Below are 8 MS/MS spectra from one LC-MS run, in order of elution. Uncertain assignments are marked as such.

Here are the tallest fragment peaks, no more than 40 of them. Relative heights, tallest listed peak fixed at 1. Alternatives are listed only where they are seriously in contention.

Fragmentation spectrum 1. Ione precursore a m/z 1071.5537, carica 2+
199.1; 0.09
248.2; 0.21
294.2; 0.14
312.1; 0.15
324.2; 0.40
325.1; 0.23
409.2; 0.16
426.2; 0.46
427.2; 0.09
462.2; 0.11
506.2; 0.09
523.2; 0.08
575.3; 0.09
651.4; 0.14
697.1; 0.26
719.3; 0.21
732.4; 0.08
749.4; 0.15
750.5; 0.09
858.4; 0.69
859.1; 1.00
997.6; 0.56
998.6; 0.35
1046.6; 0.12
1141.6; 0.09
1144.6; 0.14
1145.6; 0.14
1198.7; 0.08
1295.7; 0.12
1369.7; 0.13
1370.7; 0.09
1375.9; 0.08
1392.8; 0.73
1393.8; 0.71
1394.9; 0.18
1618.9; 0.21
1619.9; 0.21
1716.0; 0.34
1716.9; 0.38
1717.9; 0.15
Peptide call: TPLNPPEPPSN[Deamidated]PPEVLDVTK, 0.40 / TPLNPPEPPSNPPEVLDVTK selected as M+1, 0.15 / TPLN[Deamidated]PPEPPSNPPEVLDVTK, 0.10 / another sequence or form, 0.35
Assignments, taking the likeliest candidate:
248.2	y2
462.2	y4
575.3	y5
997.6	y9
1393.8	y13
1716.9	y16
859.1	y16++
199.1	b2
312.1	b3
426.2	b4
523.2	b5
749.4	b7
294.2	b3-H2O
409.2	b4-NH3
506.2	b5-NH3
732.4	b7-NH3
427.2	b4 isotope
750.5	b7 isotope
998.6	y9 isotope
1394.9	y13 isotope
1717.9	y16 isotope

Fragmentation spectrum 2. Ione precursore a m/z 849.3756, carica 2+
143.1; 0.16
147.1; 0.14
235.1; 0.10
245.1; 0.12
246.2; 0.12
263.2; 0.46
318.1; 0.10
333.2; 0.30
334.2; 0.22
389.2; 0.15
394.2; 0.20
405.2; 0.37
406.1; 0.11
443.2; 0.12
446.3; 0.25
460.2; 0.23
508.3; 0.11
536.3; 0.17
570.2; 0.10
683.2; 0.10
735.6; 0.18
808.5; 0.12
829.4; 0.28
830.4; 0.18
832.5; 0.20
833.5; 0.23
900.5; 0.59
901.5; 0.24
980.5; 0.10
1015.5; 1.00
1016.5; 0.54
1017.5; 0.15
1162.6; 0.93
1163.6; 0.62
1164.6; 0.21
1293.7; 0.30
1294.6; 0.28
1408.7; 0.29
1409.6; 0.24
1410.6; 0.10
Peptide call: AAFDMFDAD[Dehydrated]GGGDISVK, 0.45 / AAFDMFDADGGGD[Dehydrated]ISVK, 0.45 / another sequence or form, 0.10
Organism: Homo sapiens
Assignments, taking the likeliest candidate:
147.1	y1
246.2	y2
333.2	y3
446.3	y4
829.4	y9
900.5	y10
1015.5	y11
1162.6	y12
1293.7	y13
1408.7	y14
143.1	b2
405.2	b4
536.3	b5
683.2	b6
508.3	a5 or y11++
406.1	b4 isotope
830.4	y9 isotope
901.5	y10 isotope
1016.5	y11 isotope
1163.6	y12 isotope
1294.6	y13 isotope
1409.6	y14 isotope

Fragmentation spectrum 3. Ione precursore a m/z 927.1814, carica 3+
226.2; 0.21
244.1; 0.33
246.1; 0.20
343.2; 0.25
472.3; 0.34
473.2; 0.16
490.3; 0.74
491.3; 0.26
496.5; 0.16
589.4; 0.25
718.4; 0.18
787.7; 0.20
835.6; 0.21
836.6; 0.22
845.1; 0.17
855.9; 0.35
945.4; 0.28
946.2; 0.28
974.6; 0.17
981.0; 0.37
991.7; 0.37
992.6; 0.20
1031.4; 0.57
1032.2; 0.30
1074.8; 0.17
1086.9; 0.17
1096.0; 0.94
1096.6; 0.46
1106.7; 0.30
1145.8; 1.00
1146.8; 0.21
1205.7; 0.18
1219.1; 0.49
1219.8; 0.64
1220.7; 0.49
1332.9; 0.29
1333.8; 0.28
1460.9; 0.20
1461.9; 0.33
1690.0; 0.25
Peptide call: VDKFVETASIDIQ[Deamidated]IIDRPGPPQIVK, 0.65 / VDKFVETASIDIQIIDRPGPPQ[Deamidated]IVK, 0.20 / another sequence or form, 0.15
Organism: Homo sapiens
Assignments, taking the likeliest candidate:
244.1	y4++
835.6	y8
991.7	y9
496.5	y9++
1106.7	y10
1219.8	y11
1332.9	y12
1461.9	y13
1690.0	y15
945.4	y17++
981.0	y18++
1031.4	y19++
1096.0	y20++
1145.8	y21++
1219.1	y22++
855.9	y23+++
343.2	b3
490.3	b4
589.4	b5
718.4	b6
1205.7	b11
974.6	y9-NH3
836.6	y15-H2O++
472.3	b4-H2O
246.1	y2 or b4++
491.3	b4 isotope
992.6	y9 isotope
1220.7	y11 isotope
1333.8	y12 isotope

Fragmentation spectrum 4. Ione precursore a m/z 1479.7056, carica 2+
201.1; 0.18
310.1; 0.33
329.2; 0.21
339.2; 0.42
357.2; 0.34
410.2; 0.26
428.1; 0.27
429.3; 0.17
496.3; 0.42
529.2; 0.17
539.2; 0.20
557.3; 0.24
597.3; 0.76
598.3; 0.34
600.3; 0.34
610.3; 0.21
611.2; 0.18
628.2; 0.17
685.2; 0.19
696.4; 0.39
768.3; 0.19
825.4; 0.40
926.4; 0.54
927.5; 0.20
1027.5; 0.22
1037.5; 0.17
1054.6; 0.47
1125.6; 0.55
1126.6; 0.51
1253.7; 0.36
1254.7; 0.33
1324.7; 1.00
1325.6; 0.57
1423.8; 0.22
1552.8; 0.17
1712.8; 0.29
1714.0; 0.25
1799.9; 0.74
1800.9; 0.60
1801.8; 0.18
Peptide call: EVQAEAGTSATLSC[Carbamidomethyl]EVAQAQTEVTWYK selected as M+1, 0.99
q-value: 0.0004
Organism: Homo sapiens
Assignments:
310.1	y2
496.3	y3
597.3	y4
696.4	y5
825.4	y6
926.4	y7
1054.6	y8
1125.6	y9
1253.7	y10
1324.7	y11
1423.8	y12
1552.8	y13
1712.8	y14
1799.9	y15
357.2	b3
428.1	b4
557.3	b5
628.2	b6
685.2	b7
1037.5	y8-NH3
339.2	b3-H2O
410.2	b4-H2O
539.2	b5-H2O
610.3	b6-H2O
768.3	b8-H2O
1027.5	b11-H2O
201.1	a2
329.2	a3
529.2	a5
600.3	a6
598.3	y4 isotope
1254.7	y10 isotope
1325.6	y11 isotope
1714.0	y14 isotope
1800.9	y15 isotope

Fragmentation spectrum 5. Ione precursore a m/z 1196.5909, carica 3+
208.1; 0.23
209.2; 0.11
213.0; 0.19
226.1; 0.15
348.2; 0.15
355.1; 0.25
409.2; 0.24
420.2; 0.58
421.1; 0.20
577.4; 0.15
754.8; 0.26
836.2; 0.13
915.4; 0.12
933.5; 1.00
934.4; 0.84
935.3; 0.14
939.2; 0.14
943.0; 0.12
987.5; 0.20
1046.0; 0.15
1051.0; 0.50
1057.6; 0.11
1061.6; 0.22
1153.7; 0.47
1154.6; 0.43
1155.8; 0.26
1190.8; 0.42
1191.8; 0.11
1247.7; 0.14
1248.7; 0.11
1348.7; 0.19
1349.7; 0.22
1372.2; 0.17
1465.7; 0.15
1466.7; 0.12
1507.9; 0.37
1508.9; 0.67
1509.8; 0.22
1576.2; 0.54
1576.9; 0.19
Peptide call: QPPDPPVDVEVHNPTAEAMTITWKPPLYDGGSK selected as M+1, 0.55 / another sequence or form, 0.45
Assignments:
348.2	y4
836.2	y8
933.5	y9
1061.6	y10
1247.7	y11
1348.7	y12
1153.7	y32+++
226.1	b2
915.4	y9-H2O
208.1	b2-H2O
420.2	b4-H2O
1057.6	b10-NH3
421.1	b4-H2O isotope
1248.7	y11 isotope

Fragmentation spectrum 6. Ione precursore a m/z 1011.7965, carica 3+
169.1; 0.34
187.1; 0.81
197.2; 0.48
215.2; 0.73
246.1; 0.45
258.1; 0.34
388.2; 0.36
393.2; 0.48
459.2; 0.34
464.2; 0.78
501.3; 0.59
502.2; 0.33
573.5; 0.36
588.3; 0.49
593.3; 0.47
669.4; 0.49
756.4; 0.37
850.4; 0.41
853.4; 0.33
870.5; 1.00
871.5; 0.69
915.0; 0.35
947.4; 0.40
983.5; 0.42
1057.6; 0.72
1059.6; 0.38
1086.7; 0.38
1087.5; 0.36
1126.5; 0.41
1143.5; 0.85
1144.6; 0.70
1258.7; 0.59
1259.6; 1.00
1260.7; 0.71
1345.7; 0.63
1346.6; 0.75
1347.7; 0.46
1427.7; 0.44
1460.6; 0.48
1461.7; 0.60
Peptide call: none found

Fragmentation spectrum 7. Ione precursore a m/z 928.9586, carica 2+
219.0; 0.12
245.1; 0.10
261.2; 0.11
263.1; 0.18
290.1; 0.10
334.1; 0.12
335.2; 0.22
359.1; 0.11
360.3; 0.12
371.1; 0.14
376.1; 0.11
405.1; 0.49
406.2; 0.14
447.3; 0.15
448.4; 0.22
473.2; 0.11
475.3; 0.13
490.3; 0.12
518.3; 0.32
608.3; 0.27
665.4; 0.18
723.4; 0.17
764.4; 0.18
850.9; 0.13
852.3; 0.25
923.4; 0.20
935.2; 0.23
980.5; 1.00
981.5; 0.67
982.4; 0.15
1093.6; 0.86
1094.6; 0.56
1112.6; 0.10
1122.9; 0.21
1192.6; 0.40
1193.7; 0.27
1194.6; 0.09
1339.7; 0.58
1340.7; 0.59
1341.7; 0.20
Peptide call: AAFDIFVLGAEDGCISTK, 0.99
Precursor error: +0.0 ppm
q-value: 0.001
Organism: Homo sapiens
Assignments:
335.2	y3
448.4	y4
608.3	y6
723.4	y7
852.3	y8
923.4	y9
980.5	y10
1093.6	y11
1192.6	y12
1339.7	y13
290.1	b3
405.1	b4
518.3	b5
665.4	b6
764.4	b7
490.3	a5
406.2	b4 isotope
981.5	y10 isotope
1094.6	y11 isotope
1193.7	y12 isotope
1340.7	y13 isotope

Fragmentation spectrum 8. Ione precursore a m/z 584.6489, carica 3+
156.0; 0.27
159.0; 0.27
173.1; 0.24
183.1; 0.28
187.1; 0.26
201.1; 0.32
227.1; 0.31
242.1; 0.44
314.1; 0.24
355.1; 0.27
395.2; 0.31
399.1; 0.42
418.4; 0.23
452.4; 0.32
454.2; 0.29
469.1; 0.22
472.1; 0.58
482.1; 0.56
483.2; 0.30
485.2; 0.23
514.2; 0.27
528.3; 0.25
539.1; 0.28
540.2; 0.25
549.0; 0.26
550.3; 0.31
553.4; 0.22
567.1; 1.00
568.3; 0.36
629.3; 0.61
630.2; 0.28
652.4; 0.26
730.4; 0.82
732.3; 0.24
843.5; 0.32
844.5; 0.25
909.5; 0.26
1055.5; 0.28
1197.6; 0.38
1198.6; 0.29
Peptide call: CPLLKPWALTFSYGR, 0.99
Precursor error: +1.1 ppm
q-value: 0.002
Organism: Homo sapiens
Assignments:
395.2	y3
482.1	y4
242.1	y4++
629.3	y5
730.4	y6
843.5	y7
1197.6	y10
201.1	b2
314.1	b3
652.4	b6
909.5	b8
183.1	b2-H2O
553.4	b10-H2O++
173.1	a2
159.0	Imm-W
630.2	y5 isotope
1198.6	y10 isotope

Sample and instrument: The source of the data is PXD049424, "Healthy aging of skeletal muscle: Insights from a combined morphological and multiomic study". The sample was prepared from Homo sapiens. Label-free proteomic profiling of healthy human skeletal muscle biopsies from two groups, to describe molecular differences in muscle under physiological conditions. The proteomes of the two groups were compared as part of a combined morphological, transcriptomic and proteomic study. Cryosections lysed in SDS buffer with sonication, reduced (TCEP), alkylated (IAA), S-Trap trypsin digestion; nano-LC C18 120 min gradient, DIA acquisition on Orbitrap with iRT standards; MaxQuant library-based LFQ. Conditions of this sample: material: skeletal muscle biopsy; clinical group: healthy (no neuromuscular disorder); extract: whole tissue protein lysate, tryptic digest. The peptides result from digestion with trypsin. Acquisition details: instrument Orbitrap Fusion Lumos, fragmentation HCD. Expect fragment mass errors of up to 0.5 m/z.